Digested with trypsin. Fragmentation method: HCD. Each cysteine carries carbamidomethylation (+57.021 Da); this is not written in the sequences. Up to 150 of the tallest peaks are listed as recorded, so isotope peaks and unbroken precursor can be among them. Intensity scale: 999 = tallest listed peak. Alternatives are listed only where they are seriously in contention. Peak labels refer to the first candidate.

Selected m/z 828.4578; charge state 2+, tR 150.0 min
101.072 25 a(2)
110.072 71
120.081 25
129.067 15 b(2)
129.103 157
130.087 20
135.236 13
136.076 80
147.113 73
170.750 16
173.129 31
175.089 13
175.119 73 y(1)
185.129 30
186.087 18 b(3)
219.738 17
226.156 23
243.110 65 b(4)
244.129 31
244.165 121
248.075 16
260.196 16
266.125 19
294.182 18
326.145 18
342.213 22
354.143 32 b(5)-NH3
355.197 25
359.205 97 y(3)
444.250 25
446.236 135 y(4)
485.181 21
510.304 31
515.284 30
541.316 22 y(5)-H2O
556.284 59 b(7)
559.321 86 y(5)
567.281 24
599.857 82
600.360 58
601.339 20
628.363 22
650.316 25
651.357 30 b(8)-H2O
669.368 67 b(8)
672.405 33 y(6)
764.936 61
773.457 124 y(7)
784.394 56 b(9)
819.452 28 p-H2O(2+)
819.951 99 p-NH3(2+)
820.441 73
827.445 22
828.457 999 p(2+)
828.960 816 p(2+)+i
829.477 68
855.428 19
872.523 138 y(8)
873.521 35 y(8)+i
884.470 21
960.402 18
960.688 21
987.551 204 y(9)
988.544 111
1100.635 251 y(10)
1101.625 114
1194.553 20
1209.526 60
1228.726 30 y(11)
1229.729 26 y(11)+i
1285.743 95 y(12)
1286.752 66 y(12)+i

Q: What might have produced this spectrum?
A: {"GAGGQGKLDVTILSPSR": "99%"}